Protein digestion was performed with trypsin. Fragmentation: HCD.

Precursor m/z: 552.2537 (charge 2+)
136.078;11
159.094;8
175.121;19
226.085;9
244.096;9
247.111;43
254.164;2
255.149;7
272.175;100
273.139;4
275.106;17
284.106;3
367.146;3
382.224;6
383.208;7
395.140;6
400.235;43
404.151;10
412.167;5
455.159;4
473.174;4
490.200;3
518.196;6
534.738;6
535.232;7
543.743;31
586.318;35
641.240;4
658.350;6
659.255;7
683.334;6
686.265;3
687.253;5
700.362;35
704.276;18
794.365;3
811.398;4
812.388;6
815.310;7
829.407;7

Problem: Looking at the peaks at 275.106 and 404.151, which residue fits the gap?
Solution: The two peaks differ by 129.045; this matches glutamate (E), residue mass 129.043.

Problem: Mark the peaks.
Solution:
175.121,y1 +R
272.175,y2 +P
400.235,y3 +Q
586.318,y4 +W
700.362,y5 +N
829.407,y6 +E
275.106,b2 +(pyro)-QY
404.151,b3 +E
518.196,b4 +N
704.276,b5 +W
254.164,y2-H2O
255.149,y2-NH3
382.224,y3-H2O
383.208,y3-NH3
683.334,y5-NH3
811.398,y6-H2O
686.265,b5-H2O
687.253,b5-NH3
815.310,b6-NH3
247.111,a2
490.200,a4
543.743,p-NH3++
226.085,int EN-H2O
244.096,int EN
136.078,imm. Y
159.094,imm. W

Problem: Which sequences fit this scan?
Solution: {"(pyro)-QYENWQPR": 0.99}